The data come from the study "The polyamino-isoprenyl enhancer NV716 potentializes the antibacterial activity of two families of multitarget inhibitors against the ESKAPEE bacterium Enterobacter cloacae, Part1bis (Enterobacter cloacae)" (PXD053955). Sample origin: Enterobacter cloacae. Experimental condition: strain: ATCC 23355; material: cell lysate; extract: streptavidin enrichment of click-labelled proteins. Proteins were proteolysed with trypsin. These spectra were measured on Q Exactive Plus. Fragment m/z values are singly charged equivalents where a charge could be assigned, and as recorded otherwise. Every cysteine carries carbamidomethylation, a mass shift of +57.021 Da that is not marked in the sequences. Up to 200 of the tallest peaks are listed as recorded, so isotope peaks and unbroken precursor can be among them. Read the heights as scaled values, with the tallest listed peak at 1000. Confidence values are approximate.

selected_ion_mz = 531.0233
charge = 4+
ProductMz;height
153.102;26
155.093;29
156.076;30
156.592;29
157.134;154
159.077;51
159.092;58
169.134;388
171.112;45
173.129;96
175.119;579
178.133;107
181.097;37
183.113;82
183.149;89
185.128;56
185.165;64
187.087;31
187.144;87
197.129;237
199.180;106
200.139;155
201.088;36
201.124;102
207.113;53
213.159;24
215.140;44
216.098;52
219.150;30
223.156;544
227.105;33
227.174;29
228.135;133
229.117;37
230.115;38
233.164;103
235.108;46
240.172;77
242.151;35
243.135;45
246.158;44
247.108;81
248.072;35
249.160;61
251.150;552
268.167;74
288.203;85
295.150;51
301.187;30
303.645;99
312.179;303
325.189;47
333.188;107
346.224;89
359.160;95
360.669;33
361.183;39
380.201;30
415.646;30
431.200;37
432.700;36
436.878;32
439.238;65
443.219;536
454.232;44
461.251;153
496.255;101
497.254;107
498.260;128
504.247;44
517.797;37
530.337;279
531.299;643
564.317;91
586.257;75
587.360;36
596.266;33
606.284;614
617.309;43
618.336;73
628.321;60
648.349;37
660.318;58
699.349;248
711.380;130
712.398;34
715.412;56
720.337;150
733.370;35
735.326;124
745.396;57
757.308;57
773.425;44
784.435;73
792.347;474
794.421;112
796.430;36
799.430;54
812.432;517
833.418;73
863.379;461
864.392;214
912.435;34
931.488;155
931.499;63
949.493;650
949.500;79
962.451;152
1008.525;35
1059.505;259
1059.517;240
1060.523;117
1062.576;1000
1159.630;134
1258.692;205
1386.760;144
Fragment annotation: 175.12 (y1), 312.18 (y2), 156.59 (y2(2+)), 443.22 (y3), 606.28 (y4), 303.65 (y4(2+)), 735.33 (y5), 792.35 (y6), 863.38 (y7), 962.45 (y8), 1059.51 (y9), 251.15 (b2), 564.32 (b5), 711.38 (b6), 812.43 (b7), 949.49 (b8), 1062.58 (b9), 1159.63 (b10), 1258.69 (b11), 1386.76 (b13), 295.15 (y2-17), 359.16 (y5-18(2+)), 346.22 (b3-18), 794.42 (b7-18), 931.49 (b8-18), 223.16 (a2), 784.44 (a7), 157.13 (internal LA-28), 169.13 (internal PV-28), 171.11 (internal VA), 185.13 (internal LA), 197.13 (internal PV), 199.18 (internal IL-28), 201.09 (internal AE), 227.17 (internal IL), 228.14 (internal VAG), 268.17 (internal PVA), 325.19 (internal PVAG), 454.23 (internal PVAGE)
Sequences that fit:
1. HILAEFTHLPVAGEYMHR	99%
Monoisotopic mass: 2120.0626 Da; Matched intensity: 62%; Bond coverage: 14 of 17; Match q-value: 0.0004; Precursor neutral mass: 2120.064 Da